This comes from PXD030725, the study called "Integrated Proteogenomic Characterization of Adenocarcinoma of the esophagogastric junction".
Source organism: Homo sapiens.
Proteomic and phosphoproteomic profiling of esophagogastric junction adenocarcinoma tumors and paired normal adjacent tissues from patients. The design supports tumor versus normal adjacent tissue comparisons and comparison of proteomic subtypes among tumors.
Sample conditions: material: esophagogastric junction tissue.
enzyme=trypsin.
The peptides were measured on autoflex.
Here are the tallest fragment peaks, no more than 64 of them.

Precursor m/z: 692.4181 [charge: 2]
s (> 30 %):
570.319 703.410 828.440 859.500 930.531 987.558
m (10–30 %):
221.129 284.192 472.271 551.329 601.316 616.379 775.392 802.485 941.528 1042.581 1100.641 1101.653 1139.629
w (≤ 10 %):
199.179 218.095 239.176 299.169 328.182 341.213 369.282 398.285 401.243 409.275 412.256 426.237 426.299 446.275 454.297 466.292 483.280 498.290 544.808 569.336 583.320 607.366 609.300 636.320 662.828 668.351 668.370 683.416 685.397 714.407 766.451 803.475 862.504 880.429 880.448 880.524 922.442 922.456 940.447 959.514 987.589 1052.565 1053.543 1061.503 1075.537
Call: VAIIGAGVSGLASIR
Confidence in the match: 0.99
Formula: C61H110N18O18
Monoisotopic mass: 1382.8245 Da
Bond coverage: 9 of 14
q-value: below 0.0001
Source protein: Flavin-containing monooxygenase 3 (FMO3, P31513)
Position in protein: 5-19
Taxon: Homo sapiens
Residues the ladder does not order: V1-A2, G10-L11, A12-R15
Fragment assignments: y(4) = 446.275, y(6) +GL = 616.379, y(7) +S = 703.410, y(8) +V = 802.485, y(9) +G = 859.500, y(10) +A = 930.531, y(11) +G = 987.558, y(12) +I = 1100.641, y(13)++ +I = 607.366, b(3) +VAI = 284.192, b(5) +IG = 454.297, y(7)-H2O = 685.397, precursor-H2O++ = 683.416, int. IGAG = 299.169, y(12) iso1 = 1101.653